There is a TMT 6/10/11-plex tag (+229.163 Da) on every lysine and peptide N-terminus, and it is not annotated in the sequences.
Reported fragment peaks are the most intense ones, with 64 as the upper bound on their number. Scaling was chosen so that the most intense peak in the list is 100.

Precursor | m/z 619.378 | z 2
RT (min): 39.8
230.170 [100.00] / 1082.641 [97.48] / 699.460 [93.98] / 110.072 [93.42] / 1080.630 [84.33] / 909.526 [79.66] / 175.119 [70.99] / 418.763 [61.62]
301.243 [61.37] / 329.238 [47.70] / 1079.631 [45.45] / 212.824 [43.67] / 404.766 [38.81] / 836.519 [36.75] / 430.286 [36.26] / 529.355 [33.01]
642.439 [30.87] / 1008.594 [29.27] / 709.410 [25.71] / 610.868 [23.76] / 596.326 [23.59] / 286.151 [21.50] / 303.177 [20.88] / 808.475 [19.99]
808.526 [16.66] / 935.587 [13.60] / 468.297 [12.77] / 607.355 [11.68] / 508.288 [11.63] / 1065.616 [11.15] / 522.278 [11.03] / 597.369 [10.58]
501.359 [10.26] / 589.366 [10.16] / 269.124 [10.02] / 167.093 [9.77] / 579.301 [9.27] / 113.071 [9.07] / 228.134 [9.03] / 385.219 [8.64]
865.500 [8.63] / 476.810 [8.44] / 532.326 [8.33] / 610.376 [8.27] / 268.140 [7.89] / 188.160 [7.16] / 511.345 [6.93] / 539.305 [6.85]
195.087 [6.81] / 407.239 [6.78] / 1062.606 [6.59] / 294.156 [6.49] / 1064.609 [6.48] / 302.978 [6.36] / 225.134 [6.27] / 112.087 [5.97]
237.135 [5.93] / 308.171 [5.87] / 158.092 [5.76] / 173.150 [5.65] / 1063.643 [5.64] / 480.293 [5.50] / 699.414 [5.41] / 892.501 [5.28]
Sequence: VTVLGHVQR (0.99)
Calculated mass: 1236.7505 Da; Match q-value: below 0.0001; Neutral mass: 1236.741 Da; Order not fixed by the main ion series: none
Annotated peaks: 175.119 -> y1, 303.177 -> y2, 539.305 -> y4, 596.326 -> y5, 709.410 -> y6, 808.475 -> y7, 909.526 -> y8, 329.238 -> b1, 430.286 -> b2, 529.355 -> b3, 642.439 -> b4, 699.460 -> b5, 836.519 -> b6, 418.763 -> b6^2, 935.587 -> b7, 468.297 -> b7^2, 1063.643 -> b8, 532.326 -> b8^2, 158.092 -> y1-NH3, 286.151 -> y2-NH3, 385.219 -> y3-NH3, 522.278 -> y4-NH3, 579.301 -> y5-NH3, 892.501 -> y8-NH3, 511.345 -> b3-H2O, 301.243 -> a1, 501.359 -> a3, 808.526 -> a6, 610.376 -> parent-H2O^2, 610.868 -> parent-NH3^2, 167.093 -> GH-CO internal, 195.087 -> GH internal, 228.134 -> VQ internal, 237.135 -> HV internal, 294.156 -> GHV internal, 308.171 -> LGH internal, 407.239 -> VLGH internal, 110.072 -> H immonium, 112.087 -> R-NH3 immonium, 230.170 -> whole tag

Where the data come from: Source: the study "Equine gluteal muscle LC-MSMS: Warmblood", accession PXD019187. Origin (species): Equus caballus. Sample details: strain: Warmblood; material: gluteus medius muscle; mixed groups: myofibrillar myopathy and control horses in one TMT10 set; extract: RIPA buffer protein extract, tryptic peptides. Digest: trypsin. Recorded on Q Exactive HF.